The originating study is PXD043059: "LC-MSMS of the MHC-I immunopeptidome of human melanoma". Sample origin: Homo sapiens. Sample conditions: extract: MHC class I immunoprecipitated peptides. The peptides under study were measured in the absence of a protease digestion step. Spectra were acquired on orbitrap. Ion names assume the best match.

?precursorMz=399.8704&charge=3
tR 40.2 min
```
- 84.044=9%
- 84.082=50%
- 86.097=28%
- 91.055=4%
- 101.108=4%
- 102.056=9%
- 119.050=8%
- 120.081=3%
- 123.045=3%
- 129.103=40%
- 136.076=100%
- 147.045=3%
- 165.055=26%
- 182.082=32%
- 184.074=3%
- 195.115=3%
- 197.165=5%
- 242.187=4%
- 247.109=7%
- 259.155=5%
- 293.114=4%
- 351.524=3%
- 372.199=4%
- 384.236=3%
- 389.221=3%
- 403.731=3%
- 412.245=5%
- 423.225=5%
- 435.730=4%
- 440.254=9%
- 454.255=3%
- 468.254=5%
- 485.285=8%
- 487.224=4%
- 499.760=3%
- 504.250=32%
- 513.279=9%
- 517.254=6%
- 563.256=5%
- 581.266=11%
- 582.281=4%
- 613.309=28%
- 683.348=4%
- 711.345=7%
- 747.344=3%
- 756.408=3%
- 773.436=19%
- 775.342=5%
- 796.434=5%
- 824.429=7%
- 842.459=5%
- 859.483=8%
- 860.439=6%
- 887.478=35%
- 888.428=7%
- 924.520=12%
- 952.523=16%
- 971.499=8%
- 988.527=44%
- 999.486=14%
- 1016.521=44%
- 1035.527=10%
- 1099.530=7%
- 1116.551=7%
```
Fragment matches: imm. Y at 136.076, imm. K-NH3 at 84.082, b8 at 1016.521, a8 at 988.527, b7 at 887.478, y1 at 182.082, b4 at 504.250, imm. L/I at 86.097, b6 at 773.436, b8-CH4SO at 952.523, b8-NH3 at 999.486, y4 at 581.266, imm. E-H2O at 84.044, b4-CH4SO at 440.254, imm. E at 102.056, internal-LRNE at 513.279, a7 at 859.483, y4-H2O at 563.256, y2-H2O at 293.114, b7-NH3^2 at 435.730, b3-NH3 at 372.199, b4-NH3 at 487.224, b2 at 242.187, a1 at 101.108, internal-LRN at 384.236, b3^2 at 195.115, b6-NH3 at 756.408, b3 at 389.221, b8-H2O^2 at 499.760
ID: KLM(ox)DLRNEY
Certainty: confident, 99%
Mods: oxidation on M3 | Molecular formula: C51H84N14O17S | Precursor error: +2.8 ppm | Explained intensity: 65% | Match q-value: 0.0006 | Organism: Homo sapiens | Observed mass: 1196.589 Da